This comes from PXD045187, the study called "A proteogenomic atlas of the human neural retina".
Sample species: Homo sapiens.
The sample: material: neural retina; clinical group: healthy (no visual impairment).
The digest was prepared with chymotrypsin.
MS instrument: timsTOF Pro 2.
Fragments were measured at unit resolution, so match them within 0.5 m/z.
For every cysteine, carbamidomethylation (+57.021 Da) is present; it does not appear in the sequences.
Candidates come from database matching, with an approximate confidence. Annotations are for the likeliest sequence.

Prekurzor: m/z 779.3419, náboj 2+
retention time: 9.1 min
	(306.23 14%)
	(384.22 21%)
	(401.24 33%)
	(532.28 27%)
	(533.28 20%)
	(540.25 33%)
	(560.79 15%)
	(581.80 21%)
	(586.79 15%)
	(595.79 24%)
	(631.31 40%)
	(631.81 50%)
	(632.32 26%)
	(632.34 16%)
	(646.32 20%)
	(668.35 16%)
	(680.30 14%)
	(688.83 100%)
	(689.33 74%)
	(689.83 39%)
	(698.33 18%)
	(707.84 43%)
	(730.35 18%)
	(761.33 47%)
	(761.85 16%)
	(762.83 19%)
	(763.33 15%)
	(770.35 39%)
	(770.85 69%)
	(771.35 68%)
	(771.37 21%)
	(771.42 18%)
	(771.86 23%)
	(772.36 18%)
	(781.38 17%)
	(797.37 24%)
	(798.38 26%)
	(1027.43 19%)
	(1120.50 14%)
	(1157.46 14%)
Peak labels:
y5 540.25
y6 +K 668.35
y7 +E 797.37
y10 +MND 1157.46
b4 401.24
b5 +M 532.28
b6 +N 646.32
b7 +D 761.33
b11++ 595.79
b12++ +A 631.31
b13++ +D 688.83
y12-H2O++ 698.33
b4-NH3 384.22
precursor-H2O++ 770.35
Top hit: SGKQMNDEKTAADY (prob. 99%)
Mods: none
Molecular formula: C63H100N18O26S
Calculated mass: 1556.6777 Da
Cleavages seen: 9 of 13
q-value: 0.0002
Protein match: Ubiquitin-like protein NEDD8 (NEDD8, Q15843)
Taxon: Homo sapiens
Measured neutral mass: 1556.669 Da
Order not fixed by the main ion series: S1-Q4, T10-A11